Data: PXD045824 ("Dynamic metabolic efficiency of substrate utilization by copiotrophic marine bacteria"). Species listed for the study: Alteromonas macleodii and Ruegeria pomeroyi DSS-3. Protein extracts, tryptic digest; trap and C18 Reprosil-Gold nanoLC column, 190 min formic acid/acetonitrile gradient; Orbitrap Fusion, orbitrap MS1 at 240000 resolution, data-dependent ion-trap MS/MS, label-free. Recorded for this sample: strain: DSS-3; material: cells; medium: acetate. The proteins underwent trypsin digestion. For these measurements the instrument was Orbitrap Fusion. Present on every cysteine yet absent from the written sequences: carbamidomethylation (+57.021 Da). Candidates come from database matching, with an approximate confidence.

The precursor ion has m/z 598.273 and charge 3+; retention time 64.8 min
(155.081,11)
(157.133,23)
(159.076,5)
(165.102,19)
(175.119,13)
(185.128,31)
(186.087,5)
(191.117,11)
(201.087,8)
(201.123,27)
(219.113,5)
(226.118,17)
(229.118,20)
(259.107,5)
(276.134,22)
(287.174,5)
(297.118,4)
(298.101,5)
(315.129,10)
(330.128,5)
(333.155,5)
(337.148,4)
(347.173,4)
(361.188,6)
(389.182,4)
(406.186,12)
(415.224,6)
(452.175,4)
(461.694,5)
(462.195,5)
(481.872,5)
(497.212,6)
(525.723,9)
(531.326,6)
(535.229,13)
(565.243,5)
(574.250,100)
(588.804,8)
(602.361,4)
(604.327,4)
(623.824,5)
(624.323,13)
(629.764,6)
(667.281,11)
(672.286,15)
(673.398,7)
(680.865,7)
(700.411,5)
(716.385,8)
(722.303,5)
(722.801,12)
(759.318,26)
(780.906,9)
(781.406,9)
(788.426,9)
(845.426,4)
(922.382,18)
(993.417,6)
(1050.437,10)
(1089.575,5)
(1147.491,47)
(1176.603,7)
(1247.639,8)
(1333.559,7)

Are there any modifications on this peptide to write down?
No, there is none to report.

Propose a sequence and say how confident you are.
IAFQGEPGAYSHEACR
ID confidence: very high

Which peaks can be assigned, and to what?
y(10)++ at 574.250, y(10) at 1147.491, b(2) at 185.128, y(6) at 759.318, a(2) at 157.133, int(FQ) at 276.134, y(7) at 922.382, int(PGA) at 226.118, y(5) at 672.286, y(4) at 535.229, y(1) at 175.119, y(13)-NH3++ at 722.801, y(3) at 406.186, int(AF-CO) at 191.117, y(12)++ at 667.281, int(PG) at 155.081, y(9) at 1050.437, int(QGE) at 315.129, y(9)++ at 525.723, int(EA) at 201.087, y(12) at 1333.559, y(8)++ at 497.212, y(11)-H2O++ at 629.764, y(8) at 993.417, int(FQG) at 333.155, int(AF) at 219.113, y(13)-H2O++ at 722.303, int(QG) at 186.087, int(FQGE) at 462.195, y(10)-H2O++ at 565.243, y(7)++ at 461.694, int(QGE-H2O) at 297.118, int(PGAY) at 389.182, int(AFQ) at 347.173

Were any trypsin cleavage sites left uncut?
The peptide contains none.